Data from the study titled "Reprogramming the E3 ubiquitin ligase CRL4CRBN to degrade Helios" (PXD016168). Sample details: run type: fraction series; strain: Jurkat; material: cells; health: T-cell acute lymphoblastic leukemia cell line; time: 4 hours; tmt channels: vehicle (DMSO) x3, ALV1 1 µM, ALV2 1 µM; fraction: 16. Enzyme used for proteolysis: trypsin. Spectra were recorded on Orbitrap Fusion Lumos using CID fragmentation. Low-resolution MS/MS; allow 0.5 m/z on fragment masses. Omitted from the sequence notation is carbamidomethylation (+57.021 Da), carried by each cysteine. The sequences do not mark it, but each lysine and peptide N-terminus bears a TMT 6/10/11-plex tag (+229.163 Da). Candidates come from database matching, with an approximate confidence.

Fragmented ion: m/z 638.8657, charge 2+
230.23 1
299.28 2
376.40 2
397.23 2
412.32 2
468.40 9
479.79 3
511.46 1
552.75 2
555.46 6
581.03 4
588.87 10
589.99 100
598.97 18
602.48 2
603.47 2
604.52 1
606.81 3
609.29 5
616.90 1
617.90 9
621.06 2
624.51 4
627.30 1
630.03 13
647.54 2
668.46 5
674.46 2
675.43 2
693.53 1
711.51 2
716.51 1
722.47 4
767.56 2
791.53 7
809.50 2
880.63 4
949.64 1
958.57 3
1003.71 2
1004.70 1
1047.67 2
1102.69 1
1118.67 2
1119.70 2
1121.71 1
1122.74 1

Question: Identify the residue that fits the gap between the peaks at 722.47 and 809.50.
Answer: Observed difference: 87.03. Matching residue: serine (S). Residue mass: 87.03.

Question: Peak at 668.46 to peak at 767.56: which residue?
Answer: Gap 99.10: valine (V), residue mass 99.07.

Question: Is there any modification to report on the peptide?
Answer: Yes, it bears phosphorylation on S1.

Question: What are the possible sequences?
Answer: S(+79.97)LVISPPVR, high

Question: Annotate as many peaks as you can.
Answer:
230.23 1 ?
299.28 2 ?
376.40 2 ?
397.23 2 ?
412.32 2 b2-H3PO4
468.40 9 y4
479.79 3 ?
511.46 1 b3-H3PO4
552.75 2 ?
555.46 6 y5
581.03 4 ?
588.87 10 ?
589.99 100 p-H3PO4^2+
598.97 18 ?
602.48 2 ?
603.47 2 ?
604.52 1 ?
606.81 3 ?
609.29 5 b3
616.90 1 ?
617.90 9 ?
621.06 2 ?
624.51 4 b4-H3PO4
627.30 1 ?
630.03 13 p-H2O^2+
647.54 2 ?
668.46 5 y6
674.46 2 ?
675.43 2 ?
693.53 1 ?
711.51 2 b5-H3PO4
716.51 1 ?
722.47 4 b4
767.56 2 y7
791.53 7 b5-H2O
809.50 2 b5
880.63 4 y8
949.64 1 ?
958.57 3 ?
1003.71 2 ?
1004.70 1 b8-H3PO4
1047.67 2 ?
1102.69 1 b8
1118.67 2 ?
1119.70 2 ?
1121.71 1 ?
1122.74 1 ?

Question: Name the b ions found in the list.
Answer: b3, b4, b5 and b8.

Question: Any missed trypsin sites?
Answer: None.

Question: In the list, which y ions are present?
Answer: y4, y5, y6, y7 and y8.